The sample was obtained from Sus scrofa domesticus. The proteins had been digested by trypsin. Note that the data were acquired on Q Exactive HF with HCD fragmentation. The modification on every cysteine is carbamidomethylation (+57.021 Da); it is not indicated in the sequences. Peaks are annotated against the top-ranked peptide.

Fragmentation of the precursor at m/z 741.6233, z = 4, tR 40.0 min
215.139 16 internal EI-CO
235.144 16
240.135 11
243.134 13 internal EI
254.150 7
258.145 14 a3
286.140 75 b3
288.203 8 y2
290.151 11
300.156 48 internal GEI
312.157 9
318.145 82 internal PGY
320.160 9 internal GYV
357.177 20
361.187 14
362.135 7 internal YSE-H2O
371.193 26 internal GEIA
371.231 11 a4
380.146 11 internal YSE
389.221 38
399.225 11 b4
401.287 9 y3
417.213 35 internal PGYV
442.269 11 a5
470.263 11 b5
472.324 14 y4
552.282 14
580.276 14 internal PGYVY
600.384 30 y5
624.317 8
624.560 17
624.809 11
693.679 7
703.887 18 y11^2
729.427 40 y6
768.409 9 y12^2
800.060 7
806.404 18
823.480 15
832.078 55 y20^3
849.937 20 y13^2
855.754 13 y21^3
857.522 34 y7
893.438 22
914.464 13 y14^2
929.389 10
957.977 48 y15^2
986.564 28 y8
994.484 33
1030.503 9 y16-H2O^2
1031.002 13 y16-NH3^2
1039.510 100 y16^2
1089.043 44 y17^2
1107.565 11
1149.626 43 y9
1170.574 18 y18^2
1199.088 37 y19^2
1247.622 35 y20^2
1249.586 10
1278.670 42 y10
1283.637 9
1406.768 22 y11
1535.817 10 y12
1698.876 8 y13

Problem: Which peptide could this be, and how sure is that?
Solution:
- VGEIAPGYVYSEYEKEYEKEQALIR (confident)

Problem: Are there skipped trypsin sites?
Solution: Yes, 2: after K15 and K19.

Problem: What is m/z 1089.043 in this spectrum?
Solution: mz=1089.043; ion=y17^2; description=the last 17 residues (VYSEYEKEYEKEQALIR), charge 2+

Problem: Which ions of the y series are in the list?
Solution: y2, y3, y4, y5, y6, y7, y8, y9, y10, y11, y12, y13, y14, y15, y16, y17, y18, y19, y20 and y21.

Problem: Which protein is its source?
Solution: Titin (A0A8D0P1X1), residues 1157 to 1181; the same sequence is also encoded elsewhere (other genes: 31).